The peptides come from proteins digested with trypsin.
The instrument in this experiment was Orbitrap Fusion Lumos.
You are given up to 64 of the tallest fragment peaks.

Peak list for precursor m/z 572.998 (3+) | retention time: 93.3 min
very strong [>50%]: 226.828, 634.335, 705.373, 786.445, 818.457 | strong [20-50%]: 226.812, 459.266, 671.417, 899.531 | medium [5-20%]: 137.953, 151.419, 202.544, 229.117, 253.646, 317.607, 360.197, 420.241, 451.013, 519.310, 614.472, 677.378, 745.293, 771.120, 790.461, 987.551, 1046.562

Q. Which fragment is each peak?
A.
- 360.197: y3
- 459.266: y4
- 671.417: y6
- 786.445: y7
- 899.531: y8
- 420.241: b1
- 519.310: b2
- 634.335: b3
- 705.373: b4
- 818.457: b5
- 1046.562: b7
- 677.378: a4
- 790.461: a5
- 229.117: ID internal

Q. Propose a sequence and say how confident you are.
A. [TMTpro]-DVDALIDVLVNAR
Assignment confidence: 0.99
Close rivals: nothing close

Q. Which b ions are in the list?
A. b1, b2, b3, b4, b5 and b7.

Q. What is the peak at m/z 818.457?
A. The m/z 818.457 peak is b5, meaning the first 5 residues (DVDAL), charge 1+.

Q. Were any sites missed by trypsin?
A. None were missed.

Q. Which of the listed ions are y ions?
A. y3, y4, y6, y7 and y8.